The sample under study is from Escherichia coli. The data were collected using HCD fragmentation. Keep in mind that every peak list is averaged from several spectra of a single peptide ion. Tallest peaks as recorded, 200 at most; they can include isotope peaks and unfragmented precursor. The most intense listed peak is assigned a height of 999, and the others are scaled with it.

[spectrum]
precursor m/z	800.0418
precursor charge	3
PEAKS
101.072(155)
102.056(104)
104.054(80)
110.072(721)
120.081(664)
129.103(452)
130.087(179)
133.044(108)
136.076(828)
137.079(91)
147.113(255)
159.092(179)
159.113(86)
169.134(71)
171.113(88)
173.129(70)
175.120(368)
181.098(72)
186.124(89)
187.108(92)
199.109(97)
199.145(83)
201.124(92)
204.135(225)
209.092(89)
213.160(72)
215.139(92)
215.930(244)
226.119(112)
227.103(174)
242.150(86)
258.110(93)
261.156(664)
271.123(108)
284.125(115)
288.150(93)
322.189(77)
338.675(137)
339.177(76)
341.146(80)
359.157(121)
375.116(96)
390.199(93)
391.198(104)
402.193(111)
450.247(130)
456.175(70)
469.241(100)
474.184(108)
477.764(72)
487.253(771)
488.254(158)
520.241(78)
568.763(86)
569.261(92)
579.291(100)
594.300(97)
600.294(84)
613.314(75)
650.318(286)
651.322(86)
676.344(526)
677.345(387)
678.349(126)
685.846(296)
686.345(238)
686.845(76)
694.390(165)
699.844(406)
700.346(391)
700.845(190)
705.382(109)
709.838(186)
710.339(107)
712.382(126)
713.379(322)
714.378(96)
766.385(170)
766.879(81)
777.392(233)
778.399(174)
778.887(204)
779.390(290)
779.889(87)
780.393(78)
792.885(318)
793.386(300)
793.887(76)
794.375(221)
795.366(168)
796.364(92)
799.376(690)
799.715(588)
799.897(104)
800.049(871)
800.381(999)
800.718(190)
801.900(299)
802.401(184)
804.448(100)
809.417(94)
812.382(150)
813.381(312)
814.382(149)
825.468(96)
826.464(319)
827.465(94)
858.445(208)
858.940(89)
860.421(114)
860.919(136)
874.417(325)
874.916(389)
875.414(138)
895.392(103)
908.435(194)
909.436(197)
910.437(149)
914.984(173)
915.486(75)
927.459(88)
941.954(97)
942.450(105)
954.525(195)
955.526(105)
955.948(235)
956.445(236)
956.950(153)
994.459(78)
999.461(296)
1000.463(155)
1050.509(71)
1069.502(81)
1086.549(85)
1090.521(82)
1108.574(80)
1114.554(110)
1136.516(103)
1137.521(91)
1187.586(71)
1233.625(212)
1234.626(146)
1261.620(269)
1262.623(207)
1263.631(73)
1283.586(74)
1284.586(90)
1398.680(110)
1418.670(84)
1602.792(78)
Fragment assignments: E immonium (102.06), M immonium (104.05), H immonium (110.07), F immonium (120.08), y1-H2O+ (129.10), y1-NH3+ (130.09), C(cam) immonium (133.04), Y immonium (136.08), Y immonium isotope (137.08), y1+ (147.11), W immonium (159.09), int. PT-CO (171.11), int. PT-H2O (181.10), y2-H2O+ (186.12), y2-NH3+ (187.11), int. PT (199.11), y2+ (204.14), int. PE-H2O (209.09), int. TL (215.14), int. PE (227.10), y3+ (261.16), b2-NH3+ (271.12), int. PEG (284.13), b2+ (288.15), int. PEGG (341.15), y4+ (390.20), b3+ (402.19), y5-H2O+ (469.24), y5+ (487.25), y5+ isotope (488.25), y9++ (568.76), y9++ isotope (569.26), b5+ (600.29), y6+ (650.32), y6+ isotope (651.32), b6+ (713.38), b6+ isotope (714.38), prec-NH3+++ (794.38), y7-H2O+ (795.37), y7-H2O+ isotope (796.36), prec+++ (800.05), prec+++ isotope (800.38), prec+++ 2nd isotope (800.72), y7+ (813.38), y7+ isotope (814.38), b7+ (826.46), b7+ isotope (827.47), b13++ (874.92), b13++ isotope (875.41), y8+ (999.46), y8+ isotope (1000.46), y9+ (1136.52), y9+ isotope (1137.52), y10+ (1283.59), y10+ isotope (1284.59)
Best hit: MRNPTLLQ(deam)C(cam)FHWYYPEGGK (99%)
Modifications: deamidation on Q8 and carbamidomethylation on C9
Elemental formula: C110H156N28O29S2
Theoretical neutral mass: 2397.1034 Da
Intensity explained: 45%
Cleavages seen: 15 of 18